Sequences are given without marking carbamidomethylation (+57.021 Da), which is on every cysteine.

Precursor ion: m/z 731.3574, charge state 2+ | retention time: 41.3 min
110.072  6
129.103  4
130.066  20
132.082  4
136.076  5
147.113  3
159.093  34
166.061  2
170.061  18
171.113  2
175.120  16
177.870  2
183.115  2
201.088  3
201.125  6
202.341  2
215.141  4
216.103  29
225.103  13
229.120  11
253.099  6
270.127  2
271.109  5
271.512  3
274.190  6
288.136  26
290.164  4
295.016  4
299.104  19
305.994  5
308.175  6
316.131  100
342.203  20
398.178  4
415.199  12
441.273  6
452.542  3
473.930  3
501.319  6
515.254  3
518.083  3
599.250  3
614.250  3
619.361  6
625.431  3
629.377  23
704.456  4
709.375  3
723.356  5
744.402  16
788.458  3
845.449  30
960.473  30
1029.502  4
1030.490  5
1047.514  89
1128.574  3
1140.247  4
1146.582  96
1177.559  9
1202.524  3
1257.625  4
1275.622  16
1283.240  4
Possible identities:
- WEVSDTDQNLVR	confident
Modified residues: none
Chemical formula: C62H96N18O23
Monoisotopic mass: 1460.6896 Da
Error: +7.3 ppm
Backbone bonds with an ion: 10 of 11
Source protein: PiggyBac transposable element-derived protein 1 (PGBD1, Q96JS3)
Measured neutral mass: 1460.700 Da
Residues whose order the peaks leave open: N9-L10
Fragment matches: 159.093 [immonium W], 175.120 [y1], 201.125 [int EV-CO], 229.120 [int EV], 274.190 [y2], 288.136 [a2], 316.131 [b2], 415.199 [b3], 501.319 [y4], 515.254 [y9-H2O(2+)], 599.250 [b5-H2O], 629.377 [y5], 744.402 [y6], 845.449 [y7], 960.473 [y8], 1029.502 [y9-H2O], 1030.490 [y9-NH3], 1047.514 [y9], 1128.574 [y10-H2O], 1146.582 [y10], 1257.625 [y11-H2O], 1275.622 [y11]

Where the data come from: The biological source of the sample is Homo sapiens. The spectra were recorded with HCD fragmentation.